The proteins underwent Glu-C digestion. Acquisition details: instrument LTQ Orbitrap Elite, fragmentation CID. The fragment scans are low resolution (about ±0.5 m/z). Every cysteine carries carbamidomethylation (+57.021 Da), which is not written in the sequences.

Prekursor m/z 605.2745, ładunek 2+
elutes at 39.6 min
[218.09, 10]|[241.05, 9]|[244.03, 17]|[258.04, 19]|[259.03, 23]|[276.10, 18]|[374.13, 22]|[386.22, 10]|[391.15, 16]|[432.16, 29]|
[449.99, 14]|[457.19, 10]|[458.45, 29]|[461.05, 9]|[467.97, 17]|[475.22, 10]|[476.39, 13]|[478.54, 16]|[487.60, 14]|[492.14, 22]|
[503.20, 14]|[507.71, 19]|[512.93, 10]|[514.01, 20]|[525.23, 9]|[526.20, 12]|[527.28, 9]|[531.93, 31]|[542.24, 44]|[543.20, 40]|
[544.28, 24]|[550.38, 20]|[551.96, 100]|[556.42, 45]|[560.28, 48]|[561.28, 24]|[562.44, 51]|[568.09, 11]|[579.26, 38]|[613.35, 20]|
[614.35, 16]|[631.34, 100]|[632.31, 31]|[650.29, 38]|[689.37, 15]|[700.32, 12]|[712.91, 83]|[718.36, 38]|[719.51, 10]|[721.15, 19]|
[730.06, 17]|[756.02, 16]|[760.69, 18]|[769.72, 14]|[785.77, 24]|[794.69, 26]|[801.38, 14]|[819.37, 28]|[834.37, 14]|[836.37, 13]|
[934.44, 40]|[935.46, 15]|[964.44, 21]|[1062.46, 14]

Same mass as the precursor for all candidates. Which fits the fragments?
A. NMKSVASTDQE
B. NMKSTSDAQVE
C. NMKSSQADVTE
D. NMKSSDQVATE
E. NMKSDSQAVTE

NMKSVASTDQE, labeled A. b and y ions matched in the spectrum: 17 for A, 8 for B, 7 for C, 6 for D and 7 for E.

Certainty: very strong, 99%
Peak identities: [(276.10, "y2"), (391.15, "y3"), (492.14, "y4"), (579.26, "y5"), (650.29, "y6"), (836.37, "y8"), (964.44, "y9"), (560.28, "b5"), (631.34, "b6"), (718.36, "b7"), (819.37, "b8"), (934.44, "b9"), (1062.46, "b10"), (531.93, "b10(2+)"), (542.24, "b5-H2O"), (613.35, "b6-H2O"), (700.32, "b7-H2O"), (801.38, "b8-H2O"), (218.09, "a2"), (374.13, "b3 or y3-NH3"), (561.28, "b5 13C"), (632.31, "b6 13C"), (719.51, "b7 13C"), (935.46, "b9 13C")]